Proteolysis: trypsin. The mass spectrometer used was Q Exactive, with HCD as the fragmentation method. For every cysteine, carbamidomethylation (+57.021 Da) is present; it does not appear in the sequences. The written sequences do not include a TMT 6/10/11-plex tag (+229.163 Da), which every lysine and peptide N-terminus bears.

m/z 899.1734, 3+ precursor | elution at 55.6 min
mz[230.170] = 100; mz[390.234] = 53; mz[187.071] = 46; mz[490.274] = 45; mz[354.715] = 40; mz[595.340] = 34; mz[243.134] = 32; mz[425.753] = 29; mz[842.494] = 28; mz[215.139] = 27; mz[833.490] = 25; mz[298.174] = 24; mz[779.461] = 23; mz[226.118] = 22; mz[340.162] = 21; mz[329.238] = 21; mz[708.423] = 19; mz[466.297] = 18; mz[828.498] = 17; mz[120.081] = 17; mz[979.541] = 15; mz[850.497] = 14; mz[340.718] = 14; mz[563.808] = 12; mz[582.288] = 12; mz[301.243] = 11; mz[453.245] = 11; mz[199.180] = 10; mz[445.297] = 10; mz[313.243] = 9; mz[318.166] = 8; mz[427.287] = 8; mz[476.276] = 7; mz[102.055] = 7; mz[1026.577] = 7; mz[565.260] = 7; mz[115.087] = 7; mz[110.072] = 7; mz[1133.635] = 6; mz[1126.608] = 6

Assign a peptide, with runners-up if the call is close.
VHELAAEFISKPQNLEILEG, confident, 99%

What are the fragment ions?
102.055 E immonium
110.072 H immonium
120.081 F immonium
187.071 y2-H2O
215.139 int EL-CO
226.118 int PQ
230.170 intact tag
243.134 int EL
298.174 b3(2+)
301.243 a1
318.166 y3
329.238 b1
340.162 int PQN
354.715 b4(2+)
390.234 b5(2+)
425.753 b6(2+)
427.287 int SK-H2O
445.297 int SK
453.245 int PQNL
466.297 b2
490.274 b7(2+)
563.808 b8(2+)
582.288 int PQNLE
595.340 b3
708.423 b4
779.461 b5
833.490 b11-H2O(2+)
842.494 b11(2+)
850.497 b6
979.541 b7
1126.608 b8

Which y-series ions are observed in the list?
y3.

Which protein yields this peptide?
Titin (Ttn, A2ASS6), residues 14336 to 14355.

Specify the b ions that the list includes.
b1, b2, b3, b4, b5, b6, b7, b8 and b11.